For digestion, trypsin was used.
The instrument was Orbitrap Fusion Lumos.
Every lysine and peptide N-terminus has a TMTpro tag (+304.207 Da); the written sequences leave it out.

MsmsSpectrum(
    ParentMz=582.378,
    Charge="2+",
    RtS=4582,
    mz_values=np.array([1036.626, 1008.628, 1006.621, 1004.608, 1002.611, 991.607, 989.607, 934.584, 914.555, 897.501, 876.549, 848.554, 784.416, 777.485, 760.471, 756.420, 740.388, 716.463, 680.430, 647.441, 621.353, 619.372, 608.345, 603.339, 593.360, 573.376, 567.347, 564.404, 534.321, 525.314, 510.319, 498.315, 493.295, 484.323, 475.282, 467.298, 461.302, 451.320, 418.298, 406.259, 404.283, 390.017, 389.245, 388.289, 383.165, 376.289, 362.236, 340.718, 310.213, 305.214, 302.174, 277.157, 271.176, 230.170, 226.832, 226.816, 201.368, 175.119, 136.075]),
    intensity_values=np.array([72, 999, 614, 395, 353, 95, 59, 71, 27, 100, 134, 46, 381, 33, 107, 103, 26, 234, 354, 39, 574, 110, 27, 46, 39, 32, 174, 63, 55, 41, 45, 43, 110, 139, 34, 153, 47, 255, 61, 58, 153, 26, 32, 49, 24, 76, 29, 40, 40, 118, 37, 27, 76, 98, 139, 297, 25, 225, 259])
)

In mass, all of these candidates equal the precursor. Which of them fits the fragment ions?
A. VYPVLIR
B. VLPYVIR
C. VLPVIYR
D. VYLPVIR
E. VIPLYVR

D, i.e. VYLPVIR. Number of matched b and y ions: 5 for A, 5 for B, 3 for C, 8 for D and 3 for E.

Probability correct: 0.98
Annotation:
y1: 175.119
y4: 484.323
y6: 760.471
b1: 404.283
b2: 567.347
b3: 680.430
b4: 777.485
b5: 876.549
y2-NH3: 271.176
y4-NH3: 467.298
a1: 376.289
a5: 848.554
precursor-H2O 2+: 573.376
internal-LPV: 310.213
imm Y: 136.075
whole tag: 305.214